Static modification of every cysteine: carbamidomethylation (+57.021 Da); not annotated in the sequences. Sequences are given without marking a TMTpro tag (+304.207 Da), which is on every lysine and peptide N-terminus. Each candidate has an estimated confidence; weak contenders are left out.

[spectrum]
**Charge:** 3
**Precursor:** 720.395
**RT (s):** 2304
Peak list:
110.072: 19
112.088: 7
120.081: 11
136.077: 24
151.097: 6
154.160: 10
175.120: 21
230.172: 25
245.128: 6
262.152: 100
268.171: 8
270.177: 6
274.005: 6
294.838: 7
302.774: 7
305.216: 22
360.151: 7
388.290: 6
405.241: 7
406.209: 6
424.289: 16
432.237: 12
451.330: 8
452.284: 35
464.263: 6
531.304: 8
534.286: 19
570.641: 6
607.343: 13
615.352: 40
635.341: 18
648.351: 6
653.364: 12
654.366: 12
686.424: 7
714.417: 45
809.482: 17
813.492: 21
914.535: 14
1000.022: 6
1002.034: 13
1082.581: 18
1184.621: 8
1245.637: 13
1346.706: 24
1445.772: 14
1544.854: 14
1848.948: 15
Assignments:
y1: 175.120
y2: 262.152
y4: 809.482
y4++: 405.241
y7: 1082.581
y8: 1245.637
y9: 1346.706
y10: 1445.772
y11: 1544.854
b1: 452.284
b2: 615.352
b3: 714.417
b4: 813.492
b5: 914.535
y2-NH3: 245.128
y3-NH3: 360.151
a1: 424.289
a3: 686.424
imm. R-NH3: 112.088
imm. F: 120.081
imm. Y: 136.077
whole tag: 305.216
Ranking:
1. FYVVTYTGDKDSR [very strong, 99%]
Mods: only the fixed ones
Elemental formula: C86[13C]14H153N19[15N]4O29
Monoisotopic mass: 2158.1556 Da
Explained intensity: 64%
Bond coverage: 9 of 12
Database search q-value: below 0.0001
Organism: Mus musculus

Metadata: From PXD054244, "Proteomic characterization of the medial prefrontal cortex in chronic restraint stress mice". The sample derives from Mus musculus. Recorded for this sample: material: medial prefrontal cortex. Cleavage enzyme: trypsin. Instrument = Orbitrap Fusion Lumos.